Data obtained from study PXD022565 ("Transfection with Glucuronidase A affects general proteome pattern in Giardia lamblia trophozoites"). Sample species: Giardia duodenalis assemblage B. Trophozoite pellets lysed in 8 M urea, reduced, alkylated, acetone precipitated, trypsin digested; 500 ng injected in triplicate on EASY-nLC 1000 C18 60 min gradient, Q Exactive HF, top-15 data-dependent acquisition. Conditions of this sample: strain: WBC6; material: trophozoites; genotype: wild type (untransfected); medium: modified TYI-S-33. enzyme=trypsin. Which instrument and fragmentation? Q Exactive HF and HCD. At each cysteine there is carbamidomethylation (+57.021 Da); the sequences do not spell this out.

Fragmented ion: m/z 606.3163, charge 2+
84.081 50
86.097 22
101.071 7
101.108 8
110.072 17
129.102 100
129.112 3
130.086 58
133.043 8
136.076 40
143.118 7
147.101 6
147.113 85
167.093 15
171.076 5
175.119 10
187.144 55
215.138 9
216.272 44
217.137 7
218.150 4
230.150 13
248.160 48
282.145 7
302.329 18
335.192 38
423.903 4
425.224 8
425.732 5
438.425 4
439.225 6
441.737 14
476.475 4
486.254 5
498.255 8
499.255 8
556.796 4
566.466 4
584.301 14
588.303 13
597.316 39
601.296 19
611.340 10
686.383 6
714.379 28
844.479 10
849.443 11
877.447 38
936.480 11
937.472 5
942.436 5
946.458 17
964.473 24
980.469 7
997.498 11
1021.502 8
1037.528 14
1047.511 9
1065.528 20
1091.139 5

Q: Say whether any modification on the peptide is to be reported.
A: No, none to report.

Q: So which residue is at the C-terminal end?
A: The residue is lysine (K).

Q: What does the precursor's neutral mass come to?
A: 1210.618 Da. Working: subtract the proton mass 1.00728 from the m/z, then multiply by 2.

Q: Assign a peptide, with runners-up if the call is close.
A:
#1 TIDRDLYSTK	very high, 99%

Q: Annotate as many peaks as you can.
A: 84.08 [immonium K-NH3] | 86.10 [immonium L/I] | 101.11 [immonium K] | 129.10 [y1-H2O] | 129.11 [immonium R] | 130.09 [y1-NH3] | 136.08 [immonium Y] | 147.11 [y1] | 187.14 [a2] | 215.14 [b2] | 230.15 [y2-H2O] | 248.16 [y2] | 335.19 [y3] | 439.23 [b7++] | 441.74 [y7++] | 498.26 [y4] | 499.26 [y8++] | 597.32 [p-H2O++] | 601.30 [b5] | 611.34 [y5] | 686.38 [a6] | 714.38 [b6] | 849.44 [a7] | 877.45 [b7] | 936.48 [a8] | 946.46 [b8-H2O] | 964.47 [b8] | 980.47 [y8-NH3] | 997.50 [y8] | 1037.53 [a9] | 1047.51 [b9-H2O] | 1065.53 [b9]

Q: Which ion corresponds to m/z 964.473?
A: m/z 964.473 is labelled b8, which refers to the first 8 residues (TIDRDLYS), charge 1+.

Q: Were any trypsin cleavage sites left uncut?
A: 1, C-terminal to R4.

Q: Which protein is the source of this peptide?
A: Pyrophosphate--fructose 6-phosphate 1-phosphotransferase (QR46_3734, A0A132NQE0), residues 200 to 209.